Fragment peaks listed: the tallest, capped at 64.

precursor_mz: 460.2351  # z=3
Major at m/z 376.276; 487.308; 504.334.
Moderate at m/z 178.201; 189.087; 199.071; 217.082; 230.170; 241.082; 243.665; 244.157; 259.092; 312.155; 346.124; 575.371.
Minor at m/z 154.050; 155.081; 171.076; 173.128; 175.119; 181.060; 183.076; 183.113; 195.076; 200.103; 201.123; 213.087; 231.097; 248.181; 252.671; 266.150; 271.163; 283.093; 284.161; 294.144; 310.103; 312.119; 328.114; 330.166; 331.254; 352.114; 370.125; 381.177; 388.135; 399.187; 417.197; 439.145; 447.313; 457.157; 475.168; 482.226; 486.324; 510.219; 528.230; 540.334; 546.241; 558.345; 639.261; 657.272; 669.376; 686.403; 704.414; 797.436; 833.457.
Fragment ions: 376.276: y1 +K[TMT6plex], 504.334: y2 +Q, 252.671: y2++, 575.371: y3 +A, 704.414: y4 +E, 833.457: y5 +E, 217.082: b2 +ES, 330.166: b3 +L, 417.197: b4 +S, 546.241: b5 +E, 486.324: y2-H2O, 487.308: y2-NH3, 244.157: y2-NH3++, 558.345: y3-NH3, 686.403: y4-H2O, 199.071: b2-H2O, 312.155: b3-H2O, 399.187: b4-H2O, 528.230: b5-H2O, 657.272: b6-H2O, 189.087: a2, 173.128: internal SL-CO, 183.113: internal SL-H2O, 200.103: internal AQ, 201.123: internal SL, 231.097: internal EE-CO, 241.082: internal EE-H2O, 259.092: internal EE, 328.114: internal SEE-H2O, 346.124: internal SEE, 370.125: internal EEE-H2O, 388.135: internal EEE, 475.168: internal SEEE, 230.170: cleaved tag
Top candidate: ESLSEEEAQK[TMT6plex]
P(correct): 0.99
Mods: a TMT 6/10/11-plex tag on K10
Theoretical neutral mass: 1377.6826 Da
Share of listed intensity explained: 79%
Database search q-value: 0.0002
Organism: Mus musculus
Neutral mass: 1377.683 Da
Residues the ladder does not order: E1-S2

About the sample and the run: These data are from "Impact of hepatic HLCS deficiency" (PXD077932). The biological material was derived from Mus musculus. Sample conditions: run type: fraction series; material: liver; genotype: Hlcs floxed; time: 24 h fasted; tmt mix: eGFP-injected control and iCre-injected Hlcs liver knockout; fraction: 9. enzyme=trypsin. Spectra from Orbitrap Fusion Lumos, fragmentation method HCD.